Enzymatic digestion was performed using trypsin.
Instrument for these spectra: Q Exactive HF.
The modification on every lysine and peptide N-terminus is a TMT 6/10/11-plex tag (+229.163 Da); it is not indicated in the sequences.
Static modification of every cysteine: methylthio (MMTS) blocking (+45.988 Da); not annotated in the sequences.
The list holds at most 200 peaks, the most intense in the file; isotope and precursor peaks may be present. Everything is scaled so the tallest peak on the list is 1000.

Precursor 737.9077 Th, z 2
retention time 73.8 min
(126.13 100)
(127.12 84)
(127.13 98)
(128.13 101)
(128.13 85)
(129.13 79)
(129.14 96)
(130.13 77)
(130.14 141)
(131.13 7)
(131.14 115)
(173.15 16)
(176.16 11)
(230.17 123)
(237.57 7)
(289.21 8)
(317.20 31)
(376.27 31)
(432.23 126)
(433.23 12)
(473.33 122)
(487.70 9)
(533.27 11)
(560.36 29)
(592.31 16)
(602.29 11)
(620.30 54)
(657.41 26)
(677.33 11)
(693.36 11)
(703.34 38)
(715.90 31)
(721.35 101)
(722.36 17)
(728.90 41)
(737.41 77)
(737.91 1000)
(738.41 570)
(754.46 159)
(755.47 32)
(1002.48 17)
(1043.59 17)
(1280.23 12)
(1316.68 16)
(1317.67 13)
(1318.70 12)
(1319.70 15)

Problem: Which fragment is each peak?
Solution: 376.27 (y1), 473.33 (y2), 560.36 (y3), 657.41 (y4), 754.46 (y5), 1043.59 (y8), 317.20 (b1), 432.23 (b2), 533.27 (b3), 620.30 (b4), 721.35 (b5), 1002.48 (b8), 602.29 (b4-H2O), 703.34 (b5-H2O), 289.21 (a1), 592.31 (a4), 693.36 (a5), 728.90 (precursor-H2O++), 737.91 (precursor++), 230.17 (cleaved tag), 126.13 (reporter ion), 127.12 (reporter ion), 127.13 (reporter ion), 128.13 (reporter ion), 128.13 (reporter ion), 129.13 (reporter ion), 129.14 (reporter ion), 130.13 (reporter ion), 130.14 (reporter ion), 131.13 (reporter ion), 131.14 (reporter ion), 433.23 (b2 13C), 722.36 (b5 13C), 738.41 (precursor++ 13C), 755.47 (y5 13C)

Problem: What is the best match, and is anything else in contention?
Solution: SDTSTPPSPK, 99%

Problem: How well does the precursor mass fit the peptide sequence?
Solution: Taking 737.9113 as the calculated m/z, the error equals -4.9 ppm.

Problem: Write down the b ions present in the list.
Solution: b1, b2, b3, b4, b5 and b8.

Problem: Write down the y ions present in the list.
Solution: y1, y2, y3, y4, y5 and y8.

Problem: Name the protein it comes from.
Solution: Calnexin (Canx, P35565, Rattus norvegicus), residues 49 to 58.